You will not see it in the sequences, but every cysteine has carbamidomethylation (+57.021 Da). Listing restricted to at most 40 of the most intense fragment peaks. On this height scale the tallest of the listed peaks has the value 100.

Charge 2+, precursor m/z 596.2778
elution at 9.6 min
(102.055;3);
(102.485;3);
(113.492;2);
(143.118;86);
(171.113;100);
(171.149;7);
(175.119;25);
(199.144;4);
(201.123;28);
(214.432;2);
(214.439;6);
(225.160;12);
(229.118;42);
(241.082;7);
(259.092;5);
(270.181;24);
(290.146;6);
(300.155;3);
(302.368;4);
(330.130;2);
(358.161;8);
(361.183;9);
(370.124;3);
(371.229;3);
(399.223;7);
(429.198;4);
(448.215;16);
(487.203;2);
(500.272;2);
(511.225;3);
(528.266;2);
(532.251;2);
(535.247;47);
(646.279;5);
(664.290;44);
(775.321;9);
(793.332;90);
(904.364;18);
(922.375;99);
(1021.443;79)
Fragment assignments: y1 +R at 175.119, y2 +D at 290.146, y3 +A at 361.183, y4 +S at 448.215, y5 +S at 535.247, y6 +E at 664.290, y7 +E at 793.332, y8 +E at 922.375, y9 +V at 1021.443, y9++ at 511.225, b2 +AV at 171.113, b3 +V at 270.181, b4 +E at 399.223, b5 +E at 528.266, y6-H2O at 646.279, y7-H2O at 775.321, y8-H2O at 904.364, a2 at 143.118, a4 at 371.229, a5 at 500.272, int. VV-CO at 171.149, int. VV at 199.144, int. VE-CO at 201.123, int. VE at 229.118, int. EE-H2O at 241.082, int. EE at 259.092, int. VEE at 358.161, int. VEEE at 487.203, immonium E at 102.055
Proposed peptide: AVVEEESSADR, 0.99
PTMs: none | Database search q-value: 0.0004 | Neutral mass: 1190.541 Da | Order not shown by the fragments: A1-V2

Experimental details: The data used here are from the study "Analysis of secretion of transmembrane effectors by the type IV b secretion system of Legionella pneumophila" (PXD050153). The sample analysed here came from Legionella pneumophila. Protease used: trypsin. Instrument and fragmentation method: Q Exactive, HCD.